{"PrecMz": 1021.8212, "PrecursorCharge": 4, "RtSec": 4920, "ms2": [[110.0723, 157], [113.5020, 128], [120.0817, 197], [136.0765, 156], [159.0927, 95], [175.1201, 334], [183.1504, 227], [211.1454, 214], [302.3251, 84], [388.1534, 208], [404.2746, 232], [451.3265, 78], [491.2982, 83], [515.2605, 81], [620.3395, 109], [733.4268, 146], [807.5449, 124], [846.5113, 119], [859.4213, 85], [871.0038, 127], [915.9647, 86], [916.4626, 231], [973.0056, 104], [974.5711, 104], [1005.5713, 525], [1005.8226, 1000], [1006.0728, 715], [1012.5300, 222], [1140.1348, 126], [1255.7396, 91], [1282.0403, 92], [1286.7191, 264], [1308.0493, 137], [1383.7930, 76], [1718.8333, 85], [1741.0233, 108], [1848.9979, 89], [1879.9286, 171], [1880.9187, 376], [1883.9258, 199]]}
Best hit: [+304.2071]-WELLQQM[+15.9949]N[+0.9840]VGTRPINLEPIFQGYIDSLK[+304.2071]R, probability 0.15; or [+304.2071]-WELLQQM[+15.9949]NVGTRPIN[+0.9840]LEPIFQGYIDSLK[+304.2071]R, probability 0.15; or [+304.2071]-WELLQQ[+0.9840]M[+15.9949]NVGTRPINLEPIFQGYIDSLK[+304.2071]R, probability 0.05
Fragment ions under the best match: 1005.8226 [prec-CH4SO^4+], 1006.0728 [prec-CH4SO^4+ isotope], 175.1201 [y1], 404.2746 [y4^2+], 120.0817 [imm F], 136.0765 [imm Y], 733.4268 [b3], 871.0038 [y12^2+], 807.5449 [y4], 846.5113 [b4], 620.3395 [b2], 1741.0233 [y12], 974.5711 [b5], 159.0927 [imm W], 1255.7396 [y8], 491.2982 [b1], 1383.7930 [y9]

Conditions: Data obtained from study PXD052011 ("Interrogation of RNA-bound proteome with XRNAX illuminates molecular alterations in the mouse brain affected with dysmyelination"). Organism(s): Mus musculus. Conditions of this sample: material: whole brain. The peptides come from proteins digested with trypsin. Acquired on Q Exactive HF-X with HCD.